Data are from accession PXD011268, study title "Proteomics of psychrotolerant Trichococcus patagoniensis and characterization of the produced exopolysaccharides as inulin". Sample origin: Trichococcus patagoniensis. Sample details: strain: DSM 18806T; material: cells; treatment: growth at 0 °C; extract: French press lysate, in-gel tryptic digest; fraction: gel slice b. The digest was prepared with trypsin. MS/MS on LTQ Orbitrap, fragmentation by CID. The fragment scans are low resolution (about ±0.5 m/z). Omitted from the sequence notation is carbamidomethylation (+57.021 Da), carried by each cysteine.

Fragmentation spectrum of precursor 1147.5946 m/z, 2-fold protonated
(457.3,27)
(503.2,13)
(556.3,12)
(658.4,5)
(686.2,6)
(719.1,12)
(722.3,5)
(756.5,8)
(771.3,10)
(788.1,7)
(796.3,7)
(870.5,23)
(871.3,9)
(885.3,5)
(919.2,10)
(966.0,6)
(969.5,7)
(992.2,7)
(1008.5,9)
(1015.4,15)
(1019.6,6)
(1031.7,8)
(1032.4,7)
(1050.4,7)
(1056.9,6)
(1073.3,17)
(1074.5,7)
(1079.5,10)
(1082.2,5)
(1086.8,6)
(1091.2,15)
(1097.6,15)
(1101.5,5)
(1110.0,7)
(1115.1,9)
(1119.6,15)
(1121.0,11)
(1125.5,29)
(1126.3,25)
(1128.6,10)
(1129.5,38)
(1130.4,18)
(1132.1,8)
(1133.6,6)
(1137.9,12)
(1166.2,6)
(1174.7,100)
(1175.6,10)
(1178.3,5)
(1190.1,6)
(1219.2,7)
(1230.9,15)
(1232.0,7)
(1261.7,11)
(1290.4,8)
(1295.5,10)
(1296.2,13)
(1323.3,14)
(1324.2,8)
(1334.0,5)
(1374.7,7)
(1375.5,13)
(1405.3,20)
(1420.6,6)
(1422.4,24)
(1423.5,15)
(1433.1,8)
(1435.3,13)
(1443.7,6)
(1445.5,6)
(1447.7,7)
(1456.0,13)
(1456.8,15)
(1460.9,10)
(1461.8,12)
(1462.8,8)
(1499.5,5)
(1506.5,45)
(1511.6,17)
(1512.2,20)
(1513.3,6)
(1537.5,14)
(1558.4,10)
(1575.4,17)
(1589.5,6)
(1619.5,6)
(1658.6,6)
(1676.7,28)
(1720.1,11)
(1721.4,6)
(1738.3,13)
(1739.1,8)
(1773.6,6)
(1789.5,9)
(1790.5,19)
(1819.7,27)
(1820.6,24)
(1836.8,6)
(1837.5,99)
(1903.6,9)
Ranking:
1. NYINIGIATDTDNGLYVPNVK (almost certain)
Mods: none; Calculated monoisotopic mass: 2293.1590 Da; Intensity explained: 30%; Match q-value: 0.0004; Species: Trichococcus patagoniensis; Neutral mass: 2293.175 Da; Stretches of unproven order: N1-I3, T9-N13, G14-L15, P18-K21
Fragment assignments:
* 457.3 = y4
* 556.3 = y5 +V
* 719.1 = y6 +Y
* 1435.3 = y13
* 1506.5 = y14 +A
* 1619.5 = y15 +I
* 1676.7 = y16 +G
* 1789.5 = y17 +I
* 1903.6 = y18 +N
* 788.1 = b7
* 1405.3 = b13
* 1575.4 = b15 +GL
* 1837.5 = b17 +YV
* 1101.5 = y10-17
* 1658.6 = y16-18
* 771.3 = b7-17
* 1445.5 = b14-17
* 1558.4 = b15-17
* 1721.4 = b16-17
* 1819.7 = b17-18
* 1820.6 = b17-18 13C